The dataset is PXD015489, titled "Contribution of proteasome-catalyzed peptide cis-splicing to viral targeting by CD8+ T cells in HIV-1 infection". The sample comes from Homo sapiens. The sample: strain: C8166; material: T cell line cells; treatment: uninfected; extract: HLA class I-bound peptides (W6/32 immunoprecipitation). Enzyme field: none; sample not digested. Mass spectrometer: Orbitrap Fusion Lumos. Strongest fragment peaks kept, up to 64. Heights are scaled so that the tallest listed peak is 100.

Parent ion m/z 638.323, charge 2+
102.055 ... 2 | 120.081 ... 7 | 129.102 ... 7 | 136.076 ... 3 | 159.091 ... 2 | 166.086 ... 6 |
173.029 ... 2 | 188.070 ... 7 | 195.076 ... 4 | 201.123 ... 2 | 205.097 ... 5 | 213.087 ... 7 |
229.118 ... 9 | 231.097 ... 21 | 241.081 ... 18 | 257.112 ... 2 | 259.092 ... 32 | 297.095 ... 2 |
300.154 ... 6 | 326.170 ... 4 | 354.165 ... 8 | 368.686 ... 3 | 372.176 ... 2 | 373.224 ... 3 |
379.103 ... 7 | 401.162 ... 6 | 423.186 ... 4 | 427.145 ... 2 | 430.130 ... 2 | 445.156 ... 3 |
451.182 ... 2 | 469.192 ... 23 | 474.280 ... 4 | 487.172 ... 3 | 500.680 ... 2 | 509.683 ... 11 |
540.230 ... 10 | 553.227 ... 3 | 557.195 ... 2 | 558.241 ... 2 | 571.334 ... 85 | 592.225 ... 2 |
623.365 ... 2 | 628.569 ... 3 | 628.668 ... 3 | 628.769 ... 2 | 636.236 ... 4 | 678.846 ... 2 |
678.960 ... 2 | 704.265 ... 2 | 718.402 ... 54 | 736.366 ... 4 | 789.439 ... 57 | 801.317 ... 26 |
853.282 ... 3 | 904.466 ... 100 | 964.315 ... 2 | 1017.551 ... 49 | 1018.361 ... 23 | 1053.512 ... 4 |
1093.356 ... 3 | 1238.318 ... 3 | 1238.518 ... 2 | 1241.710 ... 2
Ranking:
1. EEIDAFPRLW	0.99
Mods: none
Explained intensity: 72%
Bond coverage: 7 of 9
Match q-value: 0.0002
Source protein: Large ribosomal subunit protein uL13m (MRPL13, Q9BYD1)
Taxon: Homo sapiens
Measured neutral mass: 1274.631 Da
Residues whose order the peaks leave open: R8-L9
Peak identities:
102.055 ... 2 a(1) | 120.081 ... 7 F immonium | 129.102 ... 7 none | 136.076 ... 3 none | 159.091 ... 2 W immonium | 166.086 ... 6 none |
173.029 ... 2 none | 188.070 ... 7 none | 195.076 ... 4 none | 201.123 ... 2 int(ID-CO) | 205.097 ... 5 y(1) | 213.087 ... 7 none |
229.118 ... 9 int(ID) | 231.097 ... 21 a(2) | 241.081 ... 18 b(2)-H2O | 257.112 ... 2 none | 259.092 ... 32 b(2) | 297.095 ... 2 none |
300.154 ... 6 int(IDA) | 326.170 ... 4 none | 354.165 ... 8 b(3)-H2O | 368.686 ... 3 none | 372.176 ... 2 b(3) | 373.224 ... 3 none |
379.103 ... 7 none | 401.162 ... 6 none | 423.186 ... 4 none | 427.145 ... 2 none | 430.130 ... 2 none | 445.156 ... 3 none |
451.182 ... 2 none | 469.192 ... 23 b(4)-H2O | 474.280 ... 4 y(3) | 487.172 ... 3 none | 500.680 ... 2 none | 509.683 ... 11 none |
540.230 ... 10 b(5)-H2O | 553.227 ... 3 none | 557.195 ... 2 none | 558.241 ... 2 b(5) | 571.334 ... 85 y(4) | 592.225 ... 2 none |
623.365 ... 2 none | 628.569 ... 3 none | 628.668 ... 3 none | 628.769 ... 2 none | 636.236 ... 4 none | 678.846 ... 2 none |
678.960 ... 2 none | 704.265 ... 2 none | 718.402 ... 54 y(5) | 736.366 ... 4 none | 789.439 ... 57 y(6) | 801.317 ... 26 none |
853.282 ... 3 none | 904.466 ... 100 y(7) | 964.315 ... 2 none | 1017.551 ... 49 y(8) | 1018.361 ... 23 none | 1053.512 ... 4 none |
1093.356 ... 3 none | 1238.318 ... 3 none | 1238.518 ... 2 none | 1241.710 ... 2 none